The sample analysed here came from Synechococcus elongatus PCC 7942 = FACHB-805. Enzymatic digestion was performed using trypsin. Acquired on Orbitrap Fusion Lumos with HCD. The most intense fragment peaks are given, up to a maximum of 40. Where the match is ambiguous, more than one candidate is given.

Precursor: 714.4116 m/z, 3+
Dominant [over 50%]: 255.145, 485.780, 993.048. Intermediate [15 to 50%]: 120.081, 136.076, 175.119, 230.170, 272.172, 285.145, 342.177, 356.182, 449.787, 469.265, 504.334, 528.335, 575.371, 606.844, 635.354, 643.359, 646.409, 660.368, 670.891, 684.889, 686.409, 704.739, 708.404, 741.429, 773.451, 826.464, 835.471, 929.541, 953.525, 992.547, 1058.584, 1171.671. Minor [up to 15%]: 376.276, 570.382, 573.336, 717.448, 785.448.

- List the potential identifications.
  (+229.16)-NLLREDLEGVLSTLSPR
Confidence in the match: 0.99

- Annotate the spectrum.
  y(1)+: 175.119
y(2)+: 272.172
y(5)+: 573.336
y(6)+: 660.368
y(7)+: 773.451
y(9)+: 929.541
y(10)+: 1058.584
y(11)+: 1171.671
b(3)+: 570.382
b(6)++: 485.780
b(8)++: 606.844
b(9)++: 635.354
b(10)++: 684.889
b(11)++: 741.429
b(13)++: 835.471
y(2)-NH3+: 255.145
y(3)-NH3+: 342.177
b(6)-NH3+: 953.525
b(13)-H2O++: 826.464
precursor-H2O+++: 708.404
tag ion: 230.170

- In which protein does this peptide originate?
  RNA polymerase sigma factor SigA1 (sigA1, P38023), residues 325 to 341 (shared; other genes: 1).

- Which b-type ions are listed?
  b3, b6, b8, b9, b10, b11 and b13.

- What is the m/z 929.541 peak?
  The ion y(9)+ gives the peak at m/z 929.541; it corresponds to the last 9 residues (GVLSTLSPR), charge 1+.